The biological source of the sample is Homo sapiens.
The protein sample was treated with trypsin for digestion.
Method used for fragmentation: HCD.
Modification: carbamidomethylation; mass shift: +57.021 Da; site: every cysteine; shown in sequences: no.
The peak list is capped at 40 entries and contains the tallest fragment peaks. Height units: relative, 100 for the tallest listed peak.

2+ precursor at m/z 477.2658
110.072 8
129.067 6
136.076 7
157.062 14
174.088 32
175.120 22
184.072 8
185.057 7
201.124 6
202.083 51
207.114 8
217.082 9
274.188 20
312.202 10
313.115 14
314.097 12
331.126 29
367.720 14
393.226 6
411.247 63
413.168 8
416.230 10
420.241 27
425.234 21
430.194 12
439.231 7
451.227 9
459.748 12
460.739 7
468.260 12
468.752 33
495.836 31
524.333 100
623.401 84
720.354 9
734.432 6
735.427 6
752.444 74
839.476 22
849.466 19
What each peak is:
- y_1+, 175.120
- y_2+, 274.188
- y_3+, 411.247
- y_4+, 524.333
- y_5+, 623.401
- y_5++, 312.202
- y_6+, 752.444
- y_7+, 839.476
- y_7++, 420.241
- b_2+, 202.083
- b_3+, 331.126
- b_4+, 430.194
- b_2-H2O+, 184.072
- b_2-NH3+, 185.057
- b_3-H2O+, 313.115
- b_3-NH3+, 314.097
- b_4-NH3+, 413.168
- a_2+, 174.088
- parent-H2O++, 468.260
- parent-NH3++, 468.752
- internal SQ(+0.98), 217.082
- imm(H), 110.072
Peptide: NSQ(+0.98)VLHVR [0.99]
Mods: deamidation on Q3
Elemental formula: C40H68N14O13
Precursor error: +8.4 ppm
Matched intensity: 77%
Backbone bonds with an ion: 7 of 7